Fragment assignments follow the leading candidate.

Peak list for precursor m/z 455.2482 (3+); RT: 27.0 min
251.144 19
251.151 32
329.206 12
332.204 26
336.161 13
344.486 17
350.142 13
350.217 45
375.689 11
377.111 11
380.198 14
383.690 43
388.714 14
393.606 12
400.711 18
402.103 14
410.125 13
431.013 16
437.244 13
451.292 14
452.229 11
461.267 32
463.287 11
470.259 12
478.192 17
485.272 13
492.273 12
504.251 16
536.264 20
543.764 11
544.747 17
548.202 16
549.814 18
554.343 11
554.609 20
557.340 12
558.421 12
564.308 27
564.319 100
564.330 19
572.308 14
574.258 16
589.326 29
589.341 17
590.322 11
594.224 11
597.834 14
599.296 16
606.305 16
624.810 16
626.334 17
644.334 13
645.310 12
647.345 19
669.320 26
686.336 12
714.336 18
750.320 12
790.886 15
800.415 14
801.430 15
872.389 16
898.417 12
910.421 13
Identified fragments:
* 461.267 = y4
* 589.326 = y5 +Q
* 800.415 = y7 +PN
* 400.711 = y7++
* 251.151 = b2 +IH
* 350.217 = b3 +V
* 564.319 = b5 +VD
* 452.229 = b8++ +PNQ
* 572.308 = y5-NH3
* 686.336 = y6-NH3
* 898.417 = y8-NH3
* 332.204 = b3-H2O
* 543.764 = b10-H2O++
Best candidate: IHVVDPNQNSLK
Posterior probability: 90%
Elemental formula: C59H98N18O19 | Theoretical neutral mass: 1362.7256 Da | Share of listed intensity explained: 31% | Cleavages seen: 5 of 11 | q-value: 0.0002 | Source protein: Gfo/Idh/MocA-like oxidoreductase N-terminal domain-containing protein (NEF87_004344, A0ABY6I026) | Location: 30-41 | Precursor neutral mass: 1362.723 Da | Residues the ladder does not order: I1-H2, V4-D5, P6-N7, N9-K12

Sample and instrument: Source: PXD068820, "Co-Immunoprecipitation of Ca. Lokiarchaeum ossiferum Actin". Species sampled: Candidatus Lokiarchaeum ossiferum. Recorded for this sample: material: formaldehyde-crosslinked cell lysate; treatment: IgG beads (control); extract: immunoprecipitation, on-bead digest. Digest: trypsin. Run on timsTOF HT.